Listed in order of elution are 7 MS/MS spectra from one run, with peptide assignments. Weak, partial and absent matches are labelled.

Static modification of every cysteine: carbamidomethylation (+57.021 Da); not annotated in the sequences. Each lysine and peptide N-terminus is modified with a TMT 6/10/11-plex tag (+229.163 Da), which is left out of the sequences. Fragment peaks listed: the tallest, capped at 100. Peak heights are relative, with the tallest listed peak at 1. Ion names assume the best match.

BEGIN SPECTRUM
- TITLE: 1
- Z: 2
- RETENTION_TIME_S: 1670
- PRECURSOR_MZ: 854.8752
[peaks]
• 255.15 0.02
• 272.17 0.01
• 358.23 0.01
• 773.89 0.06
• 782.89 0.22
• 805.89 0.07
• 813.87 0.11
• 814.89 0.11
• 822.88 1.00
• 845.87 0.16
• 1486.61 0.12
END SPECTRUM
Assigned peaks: 272.17 is y2+; 358.23 is b2+; 255.15 is y2-NH3+; 805.89 is p-H3PO4++; 822.88 is p-CH4SO++; 845.87 is p-H2O++
Hits: {"GASQAGM[+15.9949]TGY[+79.9663]GMPR": "40%", "GAS[+79.9663]QAGM[+15.9949]TGYGMPR": "5%", "GASQAGM[+15.9949]T[+79.9663]GYGMPR": "5%"}
The doubt is over which residue is modified.
Measured neutral mass: 1707.736 Da

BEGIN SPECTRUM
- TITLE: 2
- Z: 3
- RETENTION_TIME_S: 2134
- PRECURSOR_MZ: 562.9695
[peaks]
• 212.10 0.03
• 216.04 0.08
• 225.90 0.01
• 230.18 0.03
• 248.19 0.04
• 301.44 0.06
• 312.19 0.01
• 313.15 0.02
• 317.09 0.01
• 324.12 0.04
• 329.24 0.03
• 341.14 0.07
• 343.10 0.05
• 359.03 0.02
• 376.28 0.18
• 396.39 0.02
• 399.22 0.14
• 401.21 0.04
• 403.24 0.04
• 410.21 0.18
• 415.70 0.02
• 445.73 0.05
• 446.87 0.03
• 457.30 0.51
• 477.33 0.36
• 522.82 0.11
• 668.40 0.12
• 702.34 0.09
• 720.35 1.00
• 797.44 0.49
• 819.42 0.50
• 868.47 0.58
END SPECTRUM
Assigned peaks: 376.28 is y1+; 477.33 is y2+; 720.35 is y3+; 819.42 is y4+; 410.21 is y4++; 445.73 is y5++; 329.24 is b1+; 457.30 is b2+; 668.40 is b4+; 797.44 is b5+; 868.47 is b6+; 702.34 is y3-H2O+; 401.21 is y4-H2O++; 212.10 is int PN; 341.14 is int PNE; 343.10 is int VY[+79.9663]; 216.04 is immonium Y(ph)
Hits: {"VQPNEAVY[+79.9663]TK": "99%"}
Modifications: phosphorylation on Y8; Theoretical neutral mass: 1685.8795 Da; Intensity explained: 88%; Bond coverage: 8 of 9; Protein: Glucose-6-phosphate 1-dehydrogenase (G6PD, P11413); Organism: Homo sapiens; Measured neutral mass: 1685.887 Da

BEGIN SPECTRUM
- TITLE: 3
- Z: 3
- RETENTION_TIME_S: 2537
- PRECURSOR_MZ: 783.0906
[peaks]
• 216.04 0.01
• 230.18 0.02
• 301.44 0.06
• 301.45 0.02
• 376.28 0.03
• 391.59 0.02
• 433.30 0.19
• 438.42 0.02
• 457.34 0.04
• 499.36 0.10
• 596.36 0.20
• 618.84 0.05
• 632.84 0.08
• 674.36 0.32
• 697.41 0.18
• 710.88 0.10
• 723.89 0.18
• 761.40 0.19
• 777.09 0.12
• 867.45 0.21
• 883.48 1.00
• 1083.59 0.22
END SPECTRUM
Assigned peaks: 376.28 is y1+; 433.30 is y2+; 596.36 is y3+; 697.41 is y4+; 883.48 is y6+; 1083.59 is y8+; 499.36 is b2+; 632.84 is b8++; 761.40 is b11++; 674.36 is b9-H2O++; 723.89 is b10-H2O++; 867.45 is b13-H2O++; 777.09 is p-H2O+++; 216.04 is immonium Y(ph)
Hits: {"LRPLSY[+79.9663]PQTVGETYGK": "95%"}
Modifications: phosphorylation on Y6; Theoretical neutral mass: 2346.2390 Da; Intensity explained: 90%; Bond coverage: 8 of 15; Protein: Isoform B of Ras-related C3 botulinum toxin substrate 1 (RAC1, P63000-2); Organism: Homo sapiens; Measured neutral mass: 2346.250 Da

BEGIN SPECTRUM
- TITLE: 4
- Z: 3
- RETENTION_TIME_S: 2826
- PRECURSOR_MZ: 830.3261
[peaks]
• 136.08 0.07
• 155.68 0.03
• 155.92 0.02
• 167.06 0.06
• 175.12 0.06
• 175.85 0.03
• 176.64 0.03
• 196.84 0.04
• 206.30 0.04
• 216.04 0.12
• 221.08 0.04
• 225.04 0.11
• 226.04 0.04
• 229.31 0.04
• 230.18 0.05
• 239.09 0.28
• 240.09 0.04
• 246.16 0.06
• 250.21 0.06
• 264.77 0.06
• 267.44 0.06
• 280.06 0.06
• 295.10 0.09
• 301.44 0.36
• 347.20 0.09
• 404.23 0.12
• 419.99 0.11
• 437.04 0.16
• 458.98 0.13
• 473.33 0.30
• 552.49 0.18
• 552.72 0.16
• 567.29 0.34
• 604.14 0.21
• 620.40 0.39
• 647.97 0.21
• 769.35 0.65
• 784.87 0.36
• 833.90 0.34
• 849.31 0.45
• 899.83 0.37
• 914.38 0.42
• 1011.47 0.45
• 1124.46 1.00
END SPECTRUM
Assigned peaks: 175.12 is y1+; 246.16 is y2+; 347.20 is y3+; 404.23 is y4+; 567.29 is y5+; 769.35 is y7+; 914.38 is b6+; 136.08 is immonium Y; 216.04 is immonium Y(ph)
Hits: {"SM[+15.9949]GYDDLDY[+79.9663]GM[+15.9949]MSDYGTAR": "45%", "SM[+15.9949]GYDDLDY[+79.9663]GMM[+15.9949]SDYGTAR": "40%"}
The doubt is over which residue is modified.
Protein: Catenin delta-1 (CTNND1, O60716); Organism: Homo sapiens; Measured neutral mass: 2487.956 Da

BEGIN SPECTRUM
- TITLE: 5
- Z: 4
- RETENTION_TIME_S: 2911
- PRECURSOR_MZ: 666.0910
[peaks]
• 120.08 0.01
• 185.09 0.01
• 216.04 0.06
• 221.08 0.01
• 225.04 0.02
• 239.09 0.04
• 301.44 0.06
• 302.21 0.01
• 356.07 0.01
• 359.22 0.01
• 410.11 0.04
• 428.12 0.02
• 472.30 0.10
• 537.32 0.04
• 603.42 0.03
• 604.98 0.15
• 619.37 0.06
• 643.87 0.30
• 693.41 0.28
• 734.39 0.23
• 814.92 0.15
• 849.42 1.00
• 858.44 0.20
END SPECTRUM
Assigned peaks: 603.42 is y3+; 302.21 is y3++; 537.32 is y7++; 643.87 is y9++; 693.41 is y10++; 814.92 is y11++; 858.44 is y12++; 604.98 is y13+++; 359.22 is b1+; 472.30 is b2+; 619.37 is b3+; 734.39 is b4+; 849.42 is b5+; 185.09 is int PS; 410.11 is int PSY[+79.9663]-H2O; 428.12 is int PSY[+79.9663]; 120.08 is immonium F; 216.04 is immonium Y(ph)
Hits: {"ELFDDPSY[+79.9663]VNVQNLDKAR": "85%", "ELFDDPS[+79.9663]YVNVQNLDKAR": "10%"}
The doubt is over which residue is modified.
Modifications: phosphorylation on Y8; Theoretical neutral mass: 2660.3253 Da; Intensity explained: 95%; Bond coverage: 11 of 17; Protein: SHC-transforming protein 1 (SHC1, P29353); Organism: Homo sapiens; Measured neutral mass: 2660.335 Da

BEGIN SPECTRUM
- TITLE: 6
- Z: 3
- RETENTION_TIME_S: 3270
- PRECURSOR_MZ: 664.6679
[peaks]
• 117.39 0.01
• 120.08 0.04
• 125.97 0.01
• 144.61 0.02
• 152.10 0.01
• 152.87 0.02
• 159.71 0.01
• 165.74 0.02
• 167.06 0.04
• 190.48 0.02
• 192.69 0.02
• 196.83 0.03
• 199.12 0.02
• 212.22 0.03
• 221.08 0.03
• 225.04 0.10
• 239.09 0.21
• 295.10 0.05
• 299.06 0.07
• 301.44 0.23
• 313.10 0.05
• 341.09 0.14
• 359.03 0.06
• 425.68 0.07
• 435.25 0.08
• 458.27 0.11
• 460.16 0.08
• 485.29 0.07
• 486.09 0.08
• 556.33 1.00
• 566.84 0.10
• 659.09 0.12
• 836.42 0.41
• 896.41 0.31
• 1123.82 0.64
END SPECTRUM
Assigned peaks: 458.27 is y4+; 836.42 is y8+; 485.29 is b3+; 556.33 is b4+; 896.41 is b6+; 313.10 is int PY[+79.9663]-CO; 341.09 is int PY[+79.9663]; 120.08 is immonium F
Hits: {"SPAAPY[+79.9663]FLGSSFSPVR": "90%"}
Modifications: phosphorylation on Y6; Theoretical neutral mass: 1990.9757 Da; Intensity explained: 50%; Bond coverage: 5 of 15; Protein: Wee1-like protein kinase (WEE1, P30291); Organism: Homo sapiens; Measured neutral mass: 1990.982 Da

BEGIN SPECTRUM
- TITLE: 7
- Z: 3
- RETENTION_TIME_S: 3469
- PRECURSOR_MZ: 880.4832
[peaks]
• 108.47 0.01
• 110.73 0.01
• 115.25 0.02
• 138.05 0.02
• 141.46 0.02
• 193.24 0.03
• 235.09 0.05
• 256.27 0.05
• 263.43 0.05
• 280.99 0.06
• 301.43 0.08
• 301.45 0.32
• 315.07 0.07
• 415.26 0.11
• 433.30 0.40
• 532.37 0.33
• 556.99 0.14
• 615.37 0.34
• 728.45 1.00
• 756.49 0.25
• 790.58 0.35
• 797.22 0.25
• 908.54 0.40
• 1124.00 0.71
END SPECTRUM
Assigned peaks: 433.30 is y2+; 532.37 is y3+; 415.26 is b2+; 615.37 is b4+; 728.45 is b5+; 315.07 is int AY[+79.9663]
Hits: {"NAISLPQLNQAAY[+79.9663]DSLVVGK": "75%", "NAISLPQLNQAAYDS[+79.9663]LVVGK": "10%"}
The doubt is over which residue is modified.
Protein: Cdc42 effector protein 1 (CDC42EP1, Q00587); Organism: Homo sapiens; Measured neutral mass: 2638.428 Da

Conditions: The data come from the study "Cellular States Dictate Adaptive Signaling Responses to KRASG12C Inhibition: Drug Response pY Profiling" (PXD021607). Organism: Homo sapiens. Recorded for this sample: material: KRAS G12C lung cancer cell lines; genotype: KRAS G12C; extract: phosphotyrosine peptide enrichment (anti-pY-1000 and IMAC). Protein digestion was performed with trypsin. The instrument used was Q Exactive.